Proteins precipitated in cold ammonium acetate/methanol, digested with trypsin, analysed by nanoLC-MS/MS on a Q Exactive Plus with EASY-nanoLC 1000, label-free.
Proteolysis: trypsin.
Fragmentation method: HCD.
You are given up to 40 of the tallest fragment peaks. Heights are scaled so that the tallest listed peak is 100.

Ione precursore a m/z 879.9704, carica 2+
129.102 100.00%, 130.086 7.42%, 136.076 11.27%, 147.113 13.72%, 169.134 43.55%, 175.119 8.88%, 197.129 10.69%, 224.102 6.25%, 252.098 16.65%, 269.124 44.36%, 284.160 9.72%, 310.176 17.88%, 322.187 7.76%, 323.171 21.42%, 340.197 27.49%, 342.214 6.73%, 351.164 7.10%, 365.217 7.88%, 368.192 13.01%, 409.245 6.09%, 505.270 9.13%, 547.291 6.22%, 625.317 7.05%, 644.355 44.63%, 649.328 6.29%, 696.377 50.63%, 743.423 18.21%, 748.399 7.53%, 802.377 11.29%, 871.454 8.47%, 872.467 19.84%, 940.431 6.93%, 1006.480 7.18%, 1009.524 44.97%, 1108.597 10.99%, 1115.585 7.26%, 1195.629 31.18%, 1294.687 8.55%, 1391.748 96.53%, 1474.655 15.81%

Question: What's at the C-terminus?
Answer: R, that is, arginine.

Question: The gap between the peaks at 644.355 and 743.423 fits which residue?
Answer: The step is 99.068; valine (V) has residue mass 99.068 and matches it.

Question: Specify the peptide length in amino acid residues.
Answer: Peptide length = 16 residues.

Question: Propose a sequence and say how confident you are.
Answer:
1. NGPVPVSVHEVPLMQR 0.99

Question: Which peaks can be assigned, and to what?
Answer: 169.134 int. PV-CO, 175.119 y1+, 197.129 int. PV, 252.098 b3-NH3+, 269.124 b3+, 284.160 int. PVS, 340.197 a4+, 351.164 b4-NH3+, 368.192 b4+, 505.270 y8++, 644.355 y5+, 649.328 int. PVSVHE, 696.377 y12++, 743.423 y6+, 871.454 precursor-NH3++, 872.467 y7+, 1009.524 y8+, 1108.597 y9+, 1115.585 b11+, 1195.629 y10+, 1294.687 y11+, 1391.748 y12+

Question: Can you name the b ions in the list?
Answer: b3, b4 and b11.